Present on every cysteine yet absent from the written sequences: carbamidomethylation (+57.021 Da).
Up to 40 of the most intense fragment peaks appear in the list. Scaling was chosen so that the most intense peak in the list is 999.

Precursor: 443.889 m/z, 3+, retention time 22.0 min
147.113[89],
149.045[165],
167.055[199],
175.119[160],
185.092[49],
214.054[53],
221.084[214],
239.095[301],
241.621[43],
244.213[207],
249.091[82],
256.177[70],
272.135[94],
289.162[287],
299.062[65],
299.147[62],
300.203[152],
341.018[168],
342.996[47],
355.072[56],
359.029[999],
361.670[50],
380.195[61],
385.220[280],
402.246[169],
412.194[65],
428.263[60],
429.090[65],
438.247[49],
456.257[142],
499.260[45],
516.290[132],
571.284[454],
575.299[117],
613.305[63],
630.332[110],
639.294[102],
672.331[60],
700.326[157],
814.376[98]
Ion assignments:
mz,ion
175.119,y1
256.177,b2
272.135,y2-NH3
289.162,y2
380.195,y6²⁺
385.220,b3
402.246,y3
428.263,a4
438.247,b4-H2O
456.257,b4
499.260,y4-NH3
516.290,y4
571.284,b5
613.305,y5-NH3
630.332,y5
672.331,a6
700.326,b6
814.376,b7
Candidates, best first:
1. RVEADENNINR	0.99
Mods: none
Elemental formula: C52H88N20O21
Calculated mass: 1328.6433 Da
Intensity explained: 43%
Backbone bonds with an ion: 9 of 10
Residues the ladder does not order: R1-V2

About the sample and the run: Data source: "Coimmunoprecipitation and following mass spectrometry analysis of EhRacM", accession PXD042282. Organism(s): Entamoeba histolytica HM-1:IMSS. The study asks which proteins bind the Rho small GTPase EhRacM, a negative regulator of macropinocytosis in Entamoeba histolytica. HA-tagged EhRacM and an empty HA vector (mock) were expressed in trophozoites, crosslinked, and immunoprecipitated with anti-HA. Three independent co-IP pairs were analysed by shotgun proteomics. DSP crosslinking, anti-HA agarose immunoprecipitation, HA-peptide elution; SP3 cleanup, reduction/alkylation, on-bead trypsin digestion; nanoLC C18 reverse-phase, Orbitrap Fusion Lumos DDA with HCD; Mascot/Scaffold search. Sample details: strain: HM-1:IMSS; material: trophozoites; genotype: empty vector (pEhEx-HA mock); treatment: DSP crosslinking; medium: BIS medium; extract: anti-HA co-immunoprecipitation eluate. The protease here was trypsin. These spectra were measured on Orbitrap Fusion Lumos.